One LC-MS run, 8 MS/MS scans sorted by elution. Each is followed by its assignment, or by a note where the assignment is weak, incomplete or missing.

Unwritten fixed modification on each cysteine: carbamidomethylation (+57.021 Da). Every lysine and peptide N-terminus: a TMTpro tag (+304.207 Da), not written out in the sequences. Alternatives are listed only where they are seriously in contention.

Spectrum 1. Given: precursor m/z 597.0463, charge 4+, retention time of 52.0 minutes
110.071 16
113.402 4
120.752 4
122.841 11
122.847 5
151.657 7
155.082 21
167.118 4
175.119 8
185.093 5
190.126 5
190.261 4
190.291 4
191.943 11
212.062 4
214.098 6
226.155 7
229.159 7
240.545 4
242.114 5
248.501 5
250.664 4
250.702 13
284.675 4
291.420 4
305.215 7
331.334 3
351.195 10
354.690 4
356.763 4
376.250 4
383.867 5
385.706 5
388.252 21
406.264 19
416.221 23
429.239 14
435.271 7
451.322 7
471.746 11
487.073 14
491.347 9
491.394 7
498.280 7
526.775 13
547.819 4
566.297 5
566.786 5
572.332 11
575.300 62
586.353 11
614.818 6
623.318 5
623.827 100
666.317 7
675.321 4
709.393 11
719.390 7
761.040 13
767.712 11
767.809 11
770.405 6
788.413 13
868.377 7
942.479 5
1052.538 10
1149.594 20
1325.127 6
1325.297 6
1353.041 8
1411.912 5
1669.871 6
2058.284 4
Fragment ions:
175.12 → y1
435.27 → y3
572.33 → y4
709.39 → y5
1052.54 → y9
526.78 → y9^2
1149.59 → y10
575.30 → y10^2
383.87 → y10^3
623.83 → y11^2
416.22 → y11^3
406.26 → b1
719.39 → b4
566.30 → y10-18^2
566.79 → y10-17^2
614.82 → y11-18^2
586.35 → b3-18
788.41 → b5-98
868.38 → b5-18
942.48 → b7-98
155.08 → int PG
185.09 → int PS
110.07 → imm H
305.22 → cleaved tag
Proposed peptide: TPTDS[+79.9663]PGVPPSANAHHLFR
How sure: 0.75
Alternatives: TPT[+79.9663]DSPGVPPSANAHHLFR, probability 0.20; T[+79.9663]PTDSPGVPPSANAHHLFR, probability 0.05
Positional isomers that this scan does not fully resolve.
Precursor neutral mass: 2384.156 Da

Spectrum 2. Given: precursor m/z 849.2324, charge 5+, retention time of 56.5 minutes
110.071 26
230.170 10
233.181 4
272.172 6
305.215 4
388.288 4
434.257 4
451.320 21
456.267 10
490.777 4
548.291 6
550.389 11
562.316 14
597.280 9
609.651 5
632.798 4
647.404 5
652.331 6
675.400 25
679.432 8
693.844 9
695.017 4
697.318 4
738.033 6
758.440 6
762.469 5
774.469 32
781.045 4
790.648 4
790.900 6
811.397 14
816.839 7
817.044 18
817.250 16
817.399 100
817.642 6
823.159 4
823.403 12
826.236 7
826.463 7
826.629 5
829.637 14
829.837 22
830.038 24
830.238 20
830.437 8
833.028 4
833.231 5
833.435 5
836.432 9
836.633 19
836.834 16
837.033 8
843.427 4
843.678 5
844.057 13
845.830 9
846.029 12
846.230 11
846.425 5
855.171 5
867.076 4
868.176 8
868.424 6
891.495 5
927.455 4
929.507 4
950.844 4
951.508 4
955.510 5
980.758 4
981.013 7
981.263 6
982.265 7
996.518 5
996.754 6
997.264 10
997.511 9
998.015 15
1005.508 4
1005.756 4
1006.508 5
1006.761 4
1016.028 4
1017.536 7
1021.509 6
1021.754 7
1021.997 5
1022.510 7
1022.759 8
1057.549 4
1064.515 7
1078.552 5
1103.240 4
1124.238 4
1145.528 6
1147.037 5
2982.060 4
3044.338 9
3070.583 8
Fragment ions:
451.32 → y1
550.39 → y2
679.43 → y3
826.46 → y4
955.51 → y5
758.44 → y7^2
951.51 → y10^2
1016.03 → y11^2
434.26 → b1
562.32 → b3
675.40 → b4
774.47 → b5
456.27 → b6^2
597.28 → b8^2
632.80 → b9^2
697.32 → b10^2
652.33 → b12^3
695.02 → b13^3
738.03 → b14^3
781.05 → b15^3
867.08 → b17^3
762.47 → y4-64
490.78 → b7-98^2
548.29 → b8-98^2
1057.55 → b14-98^2
647.40 → a4
829.64 → parent-98^5
836.43 → parent-64^5
845.83 → parent-17^5
110.07 → imm H
305.22 → cleaved tag
829.84 → parent-98^5 13C
830.04 → parent-98^5 13C2
830.24 → parent-98^5 13C3
836.63 → parent-64^5 13C
836.83 → parent-64^5 13C2
837.03 → parent-64^5 13C3
846.03 → parent-17^5 13C
846.23 → parent-17^5 13C2
846.43 → parent-17^5 13C3
Proposed peptide: EAGIVHS[+79.9663]DAEKEQEEEEQKQEM[+15.9949]EVK
How sure: 0.99
Mods: phosphorylation on S7 and oxidation on M22; Chemical formula: C152[13C]28H294N37[15N]8O66PS; Explained intensity: 46%; Protein match: Pinin (Pnn, O35691); Protein's organism: Mus musculus; Precursor neutral mass: 4241.126 Da

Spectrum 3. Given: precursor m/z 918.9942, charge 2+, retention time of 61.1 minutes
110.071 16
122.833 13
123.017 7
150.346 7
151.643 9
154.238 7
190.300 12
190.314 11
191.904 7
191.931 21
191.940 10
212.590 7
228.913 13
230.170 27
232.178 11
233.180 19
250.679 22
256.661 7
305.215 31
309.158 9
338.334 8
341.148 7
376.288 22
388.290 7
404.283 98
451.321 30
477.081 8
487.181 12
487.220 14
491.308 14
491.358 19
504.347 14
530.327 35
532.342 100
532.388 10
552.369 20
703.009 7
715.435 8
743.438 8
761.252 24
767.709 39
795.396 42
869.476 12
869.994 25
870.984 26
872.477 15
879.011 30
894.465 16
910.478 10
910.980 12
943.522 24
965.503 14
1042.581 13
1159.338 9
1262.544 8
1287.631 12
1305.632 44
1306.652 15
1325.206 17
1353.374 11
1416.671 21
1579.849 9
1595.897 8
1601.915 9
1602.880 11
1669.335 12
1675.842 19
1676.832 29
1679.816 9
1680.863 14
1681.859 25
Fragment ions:
451.32 → y1
552.37 → y2
795.40 → y3
894.47 → y4
965.50 → y5
1305.63 → y8
404.28 → b1
532.34 → b2
743.44 → b4
872.48 → b5
943.52 → b6
1042.58 → b7
1287.63 → y8-18
1416.67 → y9-17
376.29 → a1
504.35 → a2
869.99 → parent-98^2
910.48 → parent-17^2
341.15 → int PNE
305.22 → cleaved tag
910.98 → parent-17^2 13C
Proposed peptide: VQPNEAVY[+79.9663]TK
How sure: 0.99
Mods: phosphorylation on Y8; Chemical formula: C67[13C]14H132N15[15N]4O26P; Explained intensity: 45%; Protein match: Glucose-6-phosphate 1-dehydrogenase X (G6pdx, Q00612); Protein's organism: Mus musculus; Precursor neutral mass: 1835.974 Da

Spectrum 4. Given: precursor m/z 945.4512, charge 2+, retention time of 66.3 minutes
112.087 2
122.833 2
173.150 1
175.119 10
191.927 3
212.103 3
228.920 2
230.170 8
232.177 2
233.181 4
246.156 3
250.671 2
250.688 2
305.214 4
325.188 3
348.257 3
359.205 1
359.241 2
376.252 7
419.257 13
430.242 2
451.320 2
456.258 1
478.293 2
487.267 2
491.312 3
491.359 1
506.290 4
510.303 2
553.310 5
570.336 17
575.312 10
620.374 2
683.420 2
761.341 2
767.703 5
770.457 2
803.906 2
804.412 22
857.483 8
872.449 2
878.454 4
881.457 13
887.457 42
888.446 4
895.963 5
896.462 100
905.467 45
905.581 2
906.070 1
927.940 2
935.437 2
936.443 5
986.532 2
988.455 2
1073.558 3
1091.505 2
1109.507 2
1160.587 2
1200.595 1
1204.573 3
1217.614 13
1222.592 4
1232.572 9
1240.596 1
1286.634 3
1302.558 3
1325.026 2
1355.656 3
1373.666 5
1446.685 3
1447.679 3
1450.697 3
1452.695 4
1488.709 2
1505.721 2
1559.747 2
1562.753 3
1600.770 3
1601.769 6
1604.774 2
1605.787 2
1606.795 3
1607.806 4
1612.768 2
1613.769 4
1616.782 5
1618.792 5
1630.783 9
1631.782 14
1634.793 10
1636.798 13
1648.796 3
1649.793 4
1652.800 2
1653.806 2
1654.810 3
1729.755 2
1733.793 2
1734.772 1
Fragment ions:
175.12 → y1
246.16 → y2
359.24 → y3
570.34 → y5
683.42 → y6
770.46 → y7
857.48 → y8
986.53 → y9
1073.56 → y10
1160.59 → y11
1217.61 → y12
419.26 → b1
506.29 → b2
456.26 → y4-17
553.31 → y5-17
1200.60 → y12-17
1286.63 → y13-98
1373.67 → y14-98
575.31 → b3-98
935.44 → b7-98
1109.51 → b9-98
1222.59 → b10-98
1302.56 → b10-18
478.29 → a2
896.46 → parent-98^2
936.44 → parent-18^2
325.19 → int LPN
112.09 → imm R-17
305.21 → cleaved tag
Proposed peptide: NSS[+79.9663]GSSESSLPNLAR
How sure: 0.99
Mods: phosphorylation on S3; Chemical formula: C67[13C]7H126N21[15N]2O32P; Explained intensity: 40%; Protein match: AP2-associated protein kinase 1 (Aak1, Q3UHJ0); Protein's organism: Mus musculus; Precursor neutral mass: 1888.888 Da

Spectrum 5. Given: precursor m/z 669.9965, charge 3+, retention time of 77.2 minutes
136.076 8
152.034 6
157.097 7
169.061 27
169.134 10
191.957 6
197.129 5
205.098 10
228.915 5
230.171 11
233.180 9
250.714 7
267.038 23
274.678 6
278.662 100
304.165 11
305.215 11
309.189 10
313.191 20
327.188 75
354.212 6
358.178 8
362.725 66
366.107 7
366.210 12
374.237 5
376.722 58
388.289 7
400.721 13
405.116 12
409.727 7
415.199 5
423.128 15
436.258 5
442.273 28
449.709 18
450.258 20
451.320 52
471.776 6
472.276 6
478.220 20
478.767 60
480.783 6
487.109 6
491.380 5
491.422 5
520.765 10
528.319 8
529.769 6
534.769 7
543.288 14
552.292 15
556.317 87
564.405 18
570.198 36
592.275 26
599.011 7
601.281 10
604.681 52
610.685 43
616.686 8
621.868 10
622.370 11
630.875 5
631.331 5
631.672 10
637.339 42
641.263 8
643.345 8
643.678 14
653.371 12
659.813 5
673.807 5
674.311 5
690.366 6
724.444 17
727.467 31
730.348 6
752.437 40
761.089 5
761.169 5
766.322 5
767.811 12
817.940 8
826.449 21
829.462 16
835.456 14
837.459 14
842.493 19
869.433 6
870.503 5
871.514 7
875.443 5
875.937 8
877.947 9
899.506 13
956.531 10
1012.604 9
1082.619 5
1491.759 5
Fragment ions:
451.32 → y1
564.41 → y2
727.47 → y3
842.49 → y4
1012.60 → y6
274.68 → b2^2
358.18 → b3^2
415.20 → b4^2
641.26 → b8^2
309.19 → b3-98^2
366.21 → b4-98^2
449.71 → b5-98^2
478.22 → b6-98^2
534.77 → b7-98^2
592.28 → b8-98^2
673.81 → b9-98^2
730.35 → b10-98^2
637.34 → parent-98^3
136.08 → imm Y
305.22 → cleaved tag
674.31 → b9-98^2 13C
Proposed peptide: SRS[+79.9663]NS[+79.9663]GLDYIK
How sure: 0.60
Alternatives: S[+79.9663]RSNS[+79.9663]GLDYIK, probability 0.40
Positional isomers that this scan does not fully resolve.
Protein match: Histamine H1 receptor (Hrh1, P70174); Protein's organism: Mus musculus; Precursor neutral mass: 2006.968 Da

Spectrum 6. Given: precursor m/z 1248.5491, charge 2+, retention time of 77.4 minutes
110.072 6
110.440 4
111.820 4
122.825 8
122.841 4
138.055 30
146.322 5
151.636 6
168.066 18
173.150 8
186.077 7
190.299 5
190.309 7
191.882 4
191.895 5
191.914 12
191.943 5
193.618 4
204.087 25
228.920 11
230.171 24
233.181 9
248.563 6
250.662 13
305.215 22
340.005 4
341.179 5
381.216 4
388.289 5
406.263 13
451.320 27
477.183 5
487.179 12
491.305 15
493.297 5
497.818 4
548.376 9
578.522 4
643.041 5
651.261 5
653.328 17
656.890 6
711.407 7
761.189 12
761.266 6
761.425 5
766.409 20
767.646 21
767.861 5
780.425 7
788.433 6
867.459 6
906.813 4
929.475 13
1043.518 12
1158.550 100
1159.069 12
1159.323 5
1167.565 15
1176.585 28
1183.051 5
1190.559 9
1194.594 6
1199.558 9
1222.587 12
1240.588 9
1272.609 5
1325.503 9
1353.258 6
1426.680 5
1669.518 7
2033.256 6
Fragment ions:
451.32 → y1
711.41 → y3
406.26 → b1
493.30 → b2
653.33 → b3
766.41 → b4
929.48 → b5
1043.52 → b6
1158.55 → b7
780.43 → y4-98
867.46 → y5-98
1240.59 → y8-98
1199.56 → parent-98^2
305.22 → cleaved tag
Proposed peptide: TSCLYNDPEM[+15.9949]SS[+79.9663]MEK
How sure: 0.90
Alternatives: TSCLYNDPEM[+15.9949]S[+79.9663]SMEK, probability 0.05
Positional isomers that this scan does not fully resolve.
Mods: oxidation on M10 and phosphorylation on S12; Chemical formula: C88[13C]14H165N20[15N]4O39PS3; Explained intensity: 35%; Protein match: Protein prune homolog 2 (Prune2, Q52KR3); Protein's organism: Mus musculus; Precursor neutral mass: 2495.084 Da

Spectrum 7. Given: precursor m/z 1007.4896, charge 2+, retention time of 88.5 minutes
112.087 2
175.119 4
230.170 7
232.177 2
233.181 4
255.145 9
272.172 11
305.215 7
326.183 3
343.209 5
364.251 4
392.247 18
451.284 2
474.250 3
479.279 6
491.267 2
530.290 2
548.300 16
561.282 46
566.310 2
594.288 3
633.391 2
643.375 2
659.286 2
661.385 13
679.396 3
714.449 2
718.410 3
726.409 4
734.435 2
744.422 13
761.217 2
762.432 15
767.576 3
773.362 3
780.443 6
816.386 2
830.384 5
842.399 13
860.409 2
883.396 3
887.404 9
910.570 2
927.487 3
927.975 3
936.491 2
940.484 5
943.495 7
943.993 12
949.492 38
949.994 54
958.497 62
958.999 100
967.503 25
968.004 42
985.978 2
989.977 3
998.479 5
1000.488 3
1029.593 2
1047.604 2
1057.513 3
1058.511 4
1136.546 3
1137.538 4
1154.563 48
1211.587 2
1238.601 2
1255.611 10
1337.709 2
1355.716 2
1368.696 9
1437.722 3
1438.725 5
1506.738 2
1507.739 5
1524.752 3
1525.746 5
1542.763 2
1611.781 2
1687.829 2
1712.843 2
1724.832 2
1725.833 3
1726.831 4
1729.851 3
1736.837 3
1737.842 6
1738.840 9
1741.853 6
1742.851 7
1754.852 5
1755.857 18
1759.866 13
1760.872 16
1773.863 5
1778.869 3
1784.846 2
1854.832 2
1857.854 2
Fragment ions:
175.12 → y1
272.17 → y2
343.21 → y3
474.25 → y4
561.28 → y5
773.36 → y7
830.38 → y8
887.40 → y9
1000.49 → y10
1057.51 → y11
1154.56 → y12
1255.61 → y13
1368.70 → y14
392.25 → b1
479.28 → b2
860.41 → b5
255.15 → y2-17
326.18 → y3-17
659.29 → y6-17
1136.55 → y12-18
1137.54 → y12-17
1437.72 → y15-98
1524.75 → y16-98
548.30 → b3-98
661.39 → b4-98
762.43 → b5-98
842.40 → b5-18
1029.59 → b8-98
1355.72 → b12-98
364.25 → a1
451.28 → a2
958.50 → parent-98^2
998.48 → parent-18^2
112.09 → imm R-17
305.22 → cleaved tag
959.00 → parent-98^2 13C
1058.51 → y11 13C
1438.73 → y15-98 13C
1525.75 → y16-98 13C
Proposed peptide: SSS[+79.9663]LTPGLGGPDSMAPR
How sure: 0.95
Mods: phosphorylation on S3; Chemical formula: C75[13C]7H138N21[15N]2O31PS; Explained intensity: 54%; Protein match: Protein shisa-7 (Shisa7, Q8C3Q5); Protein's organism: Mus musculus; Precursor neutral mass: 2012.965 Da

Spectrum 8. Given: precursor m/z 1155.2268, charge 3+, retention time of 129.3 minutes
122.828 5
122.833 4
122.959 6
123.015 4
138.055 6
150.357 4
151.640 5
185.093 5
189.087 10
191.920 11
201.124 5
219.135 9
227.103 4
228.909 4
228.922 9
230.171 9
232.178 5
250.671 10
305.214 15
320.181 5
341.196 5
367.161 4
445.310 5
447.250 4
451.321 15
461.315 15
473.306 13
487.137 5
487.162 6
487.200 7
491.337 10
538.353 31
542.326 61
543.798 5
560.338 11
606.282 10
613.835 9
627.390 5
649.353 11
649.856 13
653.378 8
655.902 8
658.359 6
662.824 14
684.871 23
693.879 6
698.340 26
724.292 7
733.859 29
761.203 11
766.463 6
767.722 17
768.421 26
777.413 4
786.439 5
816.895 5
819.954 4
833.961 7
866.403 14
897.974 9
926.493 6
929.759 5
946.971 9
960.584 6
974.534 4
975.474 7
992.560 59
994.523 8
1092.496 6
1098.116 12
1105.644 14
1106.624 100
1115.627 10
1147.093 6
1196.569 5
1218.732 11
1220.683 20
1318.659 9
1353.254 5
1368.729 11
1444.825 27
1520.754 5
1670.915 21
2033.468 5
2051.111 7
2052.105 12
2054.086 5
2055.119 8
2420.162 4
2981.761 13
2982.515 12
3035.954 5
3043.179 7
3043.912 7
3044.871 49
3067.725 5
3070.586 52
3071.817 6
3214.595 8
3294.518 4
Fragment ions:
219.14 → y2
320.18 → y3
461.32 → b1
606.28 → b7^2
662.82 → b8^2
698.34 → b9^2
733.86 → b10^2
946.97 → b14^2
975.47 → b15^2
201.12 → y2-18
627.39 → b3-98
447.25 → b5-98^2
613.84 → b8-98^2
649.35 → b9-98^2
1368.73 → b10-98
684.87 → b10-98^2
816.90 → b12-18^2
897.97 → b14-98^2
926.49 → b15-98^2
305.21 → cleaved tag
649.86 → b9-98^2 13C
Proposed peptide: RPS[+79.9663]HEGYLAAPSLEGPGPDGDGQMQLVTSL
How sure: 0.90
Mods: phosphorylation on S3; Chemical formula: C140[13C]7H233N38[15N]2O52PS; Explained intensity: 20%; Protein match: Adhesion G protein-coupled receptor L1 (Adgrl1, Q80TR1); Protein's organism: Mus musculus; Precursor neutral mass: 3462.659 Da

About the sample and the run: Material from Mus musculus was analysed. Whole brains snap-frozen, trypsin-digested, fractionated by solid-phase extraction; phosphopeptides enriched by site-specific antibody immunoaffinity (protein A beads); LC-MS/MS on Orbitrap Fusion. Recorded for this sample: material: whole brain; time: postnatal day 21; extract: phosphopeptide immunoaffinity enrichment. Digest: trypsin. Instrument: Orbitrap Fusion, HCD.